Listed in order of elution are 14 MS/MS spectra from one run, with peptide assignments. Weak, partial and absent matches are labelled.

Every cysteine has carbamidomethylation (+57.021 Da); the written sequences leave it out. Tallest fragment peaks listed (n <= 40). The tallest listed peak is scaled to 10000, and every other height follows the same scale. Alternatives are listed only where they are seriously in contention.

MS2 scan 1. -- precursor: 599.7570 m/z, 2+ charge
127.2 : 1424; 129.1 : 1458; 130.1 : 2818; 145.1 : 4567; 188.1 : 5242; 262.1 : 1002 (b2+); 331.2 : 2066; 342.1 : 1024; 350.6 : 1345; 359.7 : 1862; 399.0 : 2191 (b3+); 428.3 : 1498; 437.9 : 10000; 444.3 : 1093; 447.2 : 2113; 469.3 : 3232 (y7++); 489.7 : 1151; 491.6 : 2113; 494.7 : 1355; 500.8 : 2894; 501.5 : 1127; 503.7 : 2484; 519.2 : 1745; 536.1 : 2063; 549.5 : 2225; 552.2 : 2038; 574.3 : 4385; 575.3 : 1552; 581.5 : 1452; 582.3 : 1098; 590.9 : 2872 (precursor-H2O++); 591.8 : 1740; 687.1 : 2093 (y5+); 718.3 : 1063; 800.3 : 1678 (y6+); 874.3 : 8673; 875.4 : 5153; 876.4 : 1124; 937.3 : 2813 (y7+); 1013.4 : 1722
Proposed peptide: TCHIQECDK(+8.01), outside chance, 35%
Neutral mass: 1197.499 Da

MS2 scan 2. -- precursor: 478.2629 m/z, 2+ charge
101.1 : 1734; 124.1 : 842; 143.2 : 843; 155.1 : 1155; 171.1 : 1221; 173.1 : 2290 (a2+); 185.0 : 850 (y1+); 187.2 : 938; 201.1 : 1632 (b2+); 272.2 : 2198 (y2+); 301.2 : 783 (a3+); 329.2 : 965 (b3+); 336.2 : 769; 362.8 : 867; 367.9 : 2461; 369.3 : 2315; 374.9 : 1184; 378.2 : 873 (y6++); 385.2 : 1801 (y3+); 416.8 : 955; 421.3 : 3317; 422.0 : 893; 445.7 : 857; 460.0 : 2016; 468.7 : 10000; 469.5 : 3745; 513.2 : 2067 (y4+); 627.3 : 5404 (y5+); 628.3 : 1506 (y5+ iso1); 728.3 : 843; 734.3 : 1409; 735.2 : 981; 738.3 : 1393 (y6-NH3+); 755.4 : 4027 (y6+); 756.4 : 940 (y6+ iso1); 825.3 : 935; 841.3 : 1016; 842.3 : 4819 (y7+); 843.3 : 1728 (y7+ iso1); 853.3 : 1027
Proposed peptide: LSQNQISR(+10.01), secure, 99%
Chemical formula: C32[13C]6H68N10[15N]4O14
Calculated mass: 954.5122 Da
Matched intensity: 44%
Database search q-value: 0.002
Neutral mass: 954.511 Da

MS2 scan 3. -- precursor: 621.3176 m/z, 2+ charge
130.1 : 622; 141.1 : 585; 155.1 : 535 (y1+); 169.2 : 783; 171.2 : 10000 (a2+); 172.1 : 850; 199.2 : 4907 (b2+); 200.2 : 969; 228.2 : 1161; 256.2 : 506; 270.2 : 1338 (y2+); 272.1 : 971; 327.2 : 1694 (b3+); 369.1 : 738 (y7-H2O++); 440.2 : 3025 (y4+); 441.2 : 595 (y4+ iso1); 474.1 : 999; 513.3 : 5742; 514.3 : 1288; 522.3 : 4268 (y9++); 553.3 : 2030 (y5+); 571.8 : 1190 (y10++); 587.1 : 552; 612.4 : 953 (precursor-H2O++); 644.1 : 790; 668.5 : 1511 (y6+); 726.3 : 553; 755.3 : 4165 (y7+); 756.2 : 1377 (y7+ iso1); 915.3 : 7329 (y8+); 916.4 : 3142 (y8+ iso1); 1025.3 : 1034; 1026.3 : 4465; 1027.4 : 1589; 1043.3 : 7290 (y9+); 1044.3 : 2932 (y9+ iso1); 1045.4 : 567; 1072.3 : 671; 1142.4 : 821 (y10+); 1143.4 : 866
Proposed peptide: VVQCSDLGLDK(+8.01), secure, 99%
Chemical formula: C45[13C]6H88N12[15N]2O19S
Calculated mass: 1240.6213 Da
Matched intensity: 70%
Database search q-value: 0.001
Neutral mass: 1240.621 Da

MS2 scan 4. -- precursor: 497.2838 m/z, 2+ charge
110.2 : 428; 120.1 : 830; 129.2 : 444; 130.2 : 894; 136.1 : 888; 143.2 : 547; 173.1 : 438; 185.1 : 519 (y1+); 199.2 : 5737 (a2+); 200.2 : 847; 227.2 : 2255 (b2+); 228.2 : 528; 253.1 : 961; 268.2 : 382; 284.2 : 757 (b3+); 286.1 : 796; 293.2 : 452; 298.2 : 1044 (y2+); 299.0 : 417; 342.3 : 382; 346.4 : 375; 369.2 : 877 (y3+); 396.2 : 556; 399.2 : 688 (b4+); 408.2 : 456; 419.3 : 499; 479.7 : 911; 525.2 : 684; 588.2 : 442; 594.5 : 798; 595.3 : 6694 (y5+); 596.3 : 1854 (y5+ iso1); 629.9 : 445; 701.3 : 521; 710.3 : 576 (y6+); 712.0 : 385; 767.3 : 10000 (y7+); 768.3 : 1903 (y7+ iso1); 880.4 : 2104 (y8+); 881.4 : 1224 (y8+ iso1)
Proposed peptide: ILGDPEALR(+10.01), secure, 99%
Chemical formula: C37[13C]6H74N8[15N]4O14
Calculated mass: 992.5530 Da
Matched intensity: 70%
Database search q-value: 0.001
Neutral mass: 992.553 Da

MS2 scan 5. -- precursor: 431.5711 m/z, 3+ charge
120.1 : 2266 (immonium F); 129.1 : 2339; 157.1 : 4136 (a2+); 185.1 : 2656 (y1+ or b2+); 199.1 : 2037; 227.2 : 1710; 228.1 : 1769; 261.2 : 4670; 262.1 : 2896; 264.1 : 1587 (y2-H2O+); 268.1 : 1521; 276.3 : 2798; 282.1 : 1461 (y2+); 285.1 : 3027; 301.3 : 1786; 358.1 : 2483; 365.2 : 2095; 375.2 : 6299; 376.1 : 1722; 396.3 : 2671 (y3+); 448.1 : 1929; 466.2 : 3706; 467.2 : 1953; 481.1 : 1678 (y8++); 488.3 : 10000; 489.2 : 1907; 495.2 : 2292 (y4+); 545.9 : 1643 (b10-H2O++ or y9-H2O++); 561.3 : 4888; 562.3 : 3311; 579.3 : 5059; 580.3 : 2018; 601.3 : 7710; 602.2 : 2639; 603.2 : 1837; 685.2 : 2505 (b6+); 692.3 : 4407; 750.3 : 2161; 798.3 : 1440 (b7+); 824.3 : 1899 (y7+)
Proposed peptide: ALFHTDLVNPR(+10.01), secure, 99%
Chemical formula: C52[13C]6H91N13[15N]4O16
Calculated mass: 1291.6912 Da
Matched intensity: 22%
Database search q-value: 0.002
Neutral mass: 1291.691 Da

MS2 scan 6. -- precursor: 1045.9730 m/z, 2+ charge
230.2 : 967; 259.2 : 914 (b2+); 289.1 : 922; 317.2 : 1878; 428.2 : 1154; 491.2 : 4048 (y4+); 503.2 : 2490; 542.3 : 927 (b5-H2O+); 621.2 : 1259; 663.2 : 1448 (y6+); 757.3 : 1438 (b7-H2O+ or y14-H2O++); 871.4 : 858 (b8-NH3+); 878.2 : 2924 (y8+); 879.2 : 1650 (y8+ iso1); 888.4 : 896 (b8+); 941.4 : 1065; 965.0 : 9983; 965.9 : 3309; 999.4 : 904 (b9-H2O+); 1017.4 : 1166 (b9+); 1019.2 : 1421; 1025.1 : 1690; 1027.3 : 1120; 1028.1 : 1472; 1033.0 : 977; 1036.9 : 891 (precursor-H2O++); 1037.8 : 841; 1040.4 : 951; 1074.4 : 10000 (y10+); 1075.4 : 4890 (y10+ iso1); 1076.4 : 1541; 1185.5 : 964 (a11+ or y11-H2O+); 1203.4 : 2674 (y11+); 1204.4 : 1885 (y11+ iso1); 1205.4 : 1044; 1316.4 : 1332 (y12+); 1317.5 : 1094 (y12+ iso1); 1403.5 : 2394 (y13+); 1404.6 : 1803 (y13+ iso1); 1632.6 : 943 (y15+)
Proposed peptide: EELSTQSLEPVSQGDPSCK, probable, 90%
Chemical formula: C85H139N23O36S
Calculated mass: 2089.9474 Da
Matched intensity: 57%
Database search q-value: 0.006
Neutral mass: 2089.931 Da

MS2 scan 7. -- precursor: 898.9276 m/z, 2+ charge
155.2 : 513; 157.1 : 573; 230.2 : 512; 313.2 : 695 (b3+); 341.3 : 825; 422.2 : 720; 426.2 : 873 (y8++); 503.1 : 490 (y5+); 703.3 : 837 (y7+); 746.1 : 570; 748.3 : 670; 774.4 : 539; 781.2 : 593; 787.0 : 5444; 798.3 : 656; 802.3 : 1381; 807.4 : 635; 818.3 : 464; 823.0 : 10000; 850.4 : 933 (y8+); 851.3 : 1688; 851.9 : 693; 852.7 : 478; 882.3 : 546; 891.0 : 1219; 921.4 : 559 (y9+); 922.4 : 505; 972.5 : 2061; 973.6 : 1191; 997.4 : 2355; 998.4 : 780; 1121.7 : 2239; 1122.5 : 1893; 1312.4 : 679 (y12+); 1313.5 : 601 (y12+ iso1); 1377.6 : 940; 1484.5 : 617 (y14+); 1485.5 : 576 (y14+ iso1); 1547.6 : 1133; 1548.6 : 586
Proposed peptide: AIQTAM(+15.99)DEAFTVEAGAR, favoured, 80%
Neutral mass: 1795.841 Da

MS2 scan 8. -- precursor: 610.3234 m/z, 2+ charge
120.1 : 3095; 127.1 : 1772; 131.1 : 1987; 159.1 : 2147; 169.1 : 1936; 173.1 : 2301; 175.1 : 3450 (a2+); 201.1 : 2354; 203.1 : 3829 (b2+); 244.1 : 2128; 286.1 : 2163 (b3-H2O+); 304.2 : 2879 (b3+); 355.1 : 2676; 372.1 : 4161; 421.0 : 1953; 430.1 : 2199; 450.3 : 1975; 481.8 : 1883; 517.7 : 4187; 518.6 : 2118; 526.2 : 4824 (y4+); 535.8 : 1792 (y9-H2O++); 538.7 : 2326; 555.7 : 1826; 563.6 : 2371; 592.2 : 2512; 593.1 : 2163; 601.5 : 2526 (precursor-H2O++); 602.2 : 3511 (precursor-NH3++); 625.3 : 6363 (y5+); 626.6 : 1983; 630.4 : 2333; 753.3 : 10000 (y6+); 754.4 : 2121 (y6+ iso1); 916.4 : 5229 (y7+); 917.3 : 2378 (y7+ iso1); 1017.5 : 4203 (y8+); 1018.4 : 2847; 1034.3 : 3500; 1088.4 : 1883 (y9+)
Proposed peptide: MATYQVVELR(+10.01), secure, 99%
Chemical formula: C47[13C]6H88N10[15N]4O16S
Calculated mass: 1218.6306 Da
Matched intensity: 48%
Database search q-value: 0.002
Neutral mass: 1218.632 Da

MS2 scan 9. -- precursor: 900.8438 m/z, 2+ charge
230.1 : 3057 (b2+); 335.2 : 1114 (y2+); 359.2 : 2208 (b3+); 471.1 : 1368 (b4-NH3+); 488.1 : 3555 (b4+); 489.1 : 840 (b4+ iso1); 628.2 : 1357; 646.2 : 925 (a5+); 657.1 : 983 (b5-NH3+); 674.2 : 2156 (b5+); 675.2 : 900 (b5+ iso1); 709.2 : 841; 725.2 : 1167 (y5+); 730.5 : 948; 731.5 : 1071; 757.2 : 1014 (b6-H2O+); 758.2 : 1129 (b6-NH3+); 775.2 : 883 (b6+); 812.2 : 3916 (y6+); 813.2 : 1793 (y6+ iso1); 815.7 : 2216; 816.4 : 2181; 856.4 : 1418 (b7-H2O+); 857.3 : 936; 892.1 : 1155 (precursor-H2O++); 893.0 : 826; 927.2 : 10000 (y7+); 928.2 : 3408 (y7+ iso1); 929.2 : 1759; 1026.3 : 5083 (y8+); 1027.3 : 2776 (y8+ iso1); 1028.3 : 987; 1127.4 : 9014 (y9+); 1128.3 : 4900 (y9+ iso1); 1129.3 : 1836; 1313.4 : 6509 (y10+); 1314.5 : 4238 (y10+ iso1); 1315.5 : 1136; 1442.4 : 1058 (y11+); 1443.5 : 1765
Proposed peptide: NN(+0.98)EEWTVDSCTECR, favoured, 70% or N(+0.98)NEEWTVDSCTECR, outside chance, 30%
Neutral mass: 1799.673 Da

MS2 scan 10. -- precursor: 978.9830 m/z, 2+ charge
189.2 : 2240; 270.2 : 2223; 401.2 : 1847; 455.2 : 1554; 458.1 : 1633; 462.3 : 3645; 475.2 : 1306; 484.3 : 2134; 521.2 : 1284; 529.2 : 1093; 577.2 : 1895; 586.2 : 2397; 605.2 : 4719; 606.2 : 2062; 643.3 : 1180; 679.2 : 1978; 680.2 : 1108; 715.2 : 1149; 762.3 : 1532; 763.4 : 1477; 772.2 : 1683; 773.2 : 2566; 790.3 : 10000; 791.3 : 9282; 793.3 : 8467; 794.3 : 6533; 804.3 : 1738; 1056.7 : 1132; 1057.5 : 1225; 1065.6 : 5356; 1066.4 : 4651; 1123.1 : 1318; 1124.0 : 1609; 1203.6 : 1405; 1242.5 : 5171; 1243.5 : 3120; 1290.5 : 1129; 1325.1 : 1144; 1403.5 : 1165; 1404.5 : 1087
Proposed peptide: no peptide assigned
Neutral mass: 1955.951 Da

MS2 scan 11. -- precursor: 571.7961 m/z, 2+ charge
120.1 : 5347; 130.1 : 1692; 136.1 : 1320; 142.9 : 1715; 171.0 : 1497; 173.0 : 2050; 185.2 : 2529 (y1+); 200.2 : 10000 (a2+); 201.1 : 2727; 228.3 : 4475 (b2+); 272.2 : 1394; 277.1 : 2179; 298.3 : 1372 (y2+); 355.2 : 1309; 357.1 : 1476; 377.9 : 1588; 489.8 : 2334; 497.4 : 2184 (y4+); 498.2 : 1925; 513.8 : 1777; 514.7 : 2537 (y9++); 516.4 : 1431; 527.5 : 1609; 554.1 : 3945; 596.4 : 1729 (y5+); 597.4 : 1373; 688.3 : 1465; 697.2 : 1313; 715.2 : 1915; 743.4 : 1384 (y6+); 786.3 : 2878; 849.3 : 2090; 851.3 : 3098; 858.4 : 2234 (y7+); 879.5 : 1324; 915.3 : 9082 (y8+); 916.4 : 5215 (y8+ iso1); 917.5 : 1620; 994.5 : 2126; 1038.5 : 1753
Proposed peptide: NLGDM(+15.99)VAQLR(+10.01), secure, 99%
Chemical formula: C40[13C]6H81N11[15N]4O16S
Calculated mass: 1141.5789 Da
Matched intensity: 42%
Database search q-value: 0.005
Neutral mass: 1141.578 Da

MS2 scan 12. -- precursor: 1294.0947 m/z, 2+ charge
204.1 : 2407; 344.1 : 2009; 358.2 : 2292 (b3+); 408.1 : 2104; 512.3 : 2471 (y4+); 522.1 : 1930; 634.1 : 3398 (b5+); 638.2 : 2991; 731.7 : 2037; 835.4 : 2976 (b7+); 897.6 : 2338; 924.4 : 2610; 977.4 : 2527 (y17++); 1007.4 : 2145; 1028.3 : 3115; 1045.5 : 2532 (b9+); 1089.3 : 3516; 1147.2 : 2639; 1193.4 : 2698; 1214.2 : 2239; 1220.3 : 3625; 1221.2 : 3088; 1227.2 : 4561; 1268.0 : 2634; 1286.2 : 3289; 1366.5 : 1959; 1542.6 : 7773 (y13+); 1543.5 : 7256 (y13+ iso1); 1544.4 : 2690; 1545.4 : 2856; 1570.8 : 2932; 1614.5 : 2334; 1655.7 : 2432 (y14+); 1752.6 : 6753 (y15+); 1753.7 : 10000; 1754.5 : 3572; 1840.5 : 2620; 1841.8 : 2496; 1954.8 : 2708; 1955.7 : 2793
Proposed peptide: LDEYLNSPLPDEIDENSMEDIK(+8.01), probable, 90%
Chemical formula: C104[13C]6H171N23[15N]2O44S
Calculated mass: 2586.1774 Da
Matched intensity: 31%
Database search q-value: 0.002
Neutral mass: 2586.175 Da

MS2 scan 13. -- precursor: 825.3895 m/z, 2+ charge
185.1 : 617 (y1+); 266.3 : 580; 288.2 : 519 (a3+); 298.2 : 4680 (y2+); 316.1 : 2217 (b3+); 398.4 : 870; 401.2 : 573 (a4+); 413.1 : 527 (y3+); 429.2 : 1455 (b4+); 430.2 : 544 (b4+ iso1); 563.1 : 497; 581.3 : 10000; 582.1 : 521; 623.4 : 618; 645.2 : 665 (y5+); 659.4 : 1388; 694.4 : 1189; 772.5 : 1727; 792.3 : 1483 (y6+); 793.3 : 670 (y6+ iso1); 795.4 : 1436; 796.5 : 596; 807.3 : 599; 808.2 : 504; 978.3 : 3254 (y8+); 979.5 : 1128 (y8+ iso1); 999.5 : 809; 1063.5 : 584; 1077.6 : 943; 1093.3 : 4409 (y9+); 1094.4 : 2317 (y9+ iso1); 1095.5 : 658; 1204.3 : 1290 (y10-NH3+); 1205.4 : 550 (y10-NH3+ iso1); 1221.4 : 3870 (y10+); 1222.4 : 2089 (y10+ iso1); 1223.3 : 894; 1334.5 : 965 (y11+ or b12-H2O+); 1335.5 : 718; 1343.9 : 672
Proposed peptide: DSLLQDGEFTMDLR(+10.01), secure, 99%
Chemical formula: C63[13C]6H110N14[15N]4O26S
Calculated mass: 1648.7642 Da
Matched intensity: 57%
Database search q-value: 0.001
Neutral mass: 1648.764 Da

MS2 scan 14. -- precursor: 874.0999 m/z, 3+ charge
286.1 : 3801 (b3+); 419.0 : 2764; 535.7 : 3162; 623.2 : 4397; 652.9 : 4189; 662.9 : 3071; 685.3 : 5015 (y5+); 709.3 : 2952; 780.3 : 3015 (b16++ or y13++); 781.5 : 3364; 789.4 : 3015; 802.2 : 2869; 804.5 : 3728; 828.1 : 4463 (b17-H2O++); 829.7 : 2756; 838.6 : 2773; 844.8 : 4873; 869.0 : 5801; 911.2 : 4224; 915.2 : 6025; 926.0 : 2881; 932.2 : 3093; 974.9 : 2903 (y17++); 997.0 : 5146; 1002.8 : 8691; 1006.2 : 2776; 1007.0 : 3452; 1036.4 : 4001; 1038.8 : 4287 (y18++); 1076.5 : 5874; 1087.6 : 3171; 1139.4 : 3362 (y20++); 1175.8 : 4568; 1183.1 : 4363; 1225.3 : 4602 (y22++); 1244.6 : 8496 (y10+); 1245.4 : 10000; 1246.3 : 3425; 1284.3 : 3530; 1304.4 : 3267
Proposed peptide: GLDGSLQTAAFSNLPSLFDSQWHK selected as M+1, probable, 90%
Chemical formula: C118H175N31O37
Calculated mass: 2618.2765 Da
Matched intensity: 24%
Neutral mass: 2619.278 Da (M+1 peak)

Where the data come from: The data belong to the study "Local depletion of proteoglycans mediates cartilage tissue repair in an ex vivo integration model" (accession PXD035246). Derived from Sus scrofa domesticus. Explants homogenized in Tris with inhibitors, reduced with DTT, alkylated with iodoacetamide, GuHCl resuspension, trypsin digestion, C18 SPE; nanoLC on 50 cm EASY-Spray C18, 60 min gradient, Orbitrap Fusion Lumos DDA with CID ion-trap MS2. Experimental condition: material: articular cartilage explant; medium: SILAC DMEM with 10% dialyzed FBS, heavy arginine and lysine. Protein cleavage by trypsin. Run on Orbitrap Fusion Lumos, fragmented with HCD. Expect fragment mass errors of up to 0.5 m/z.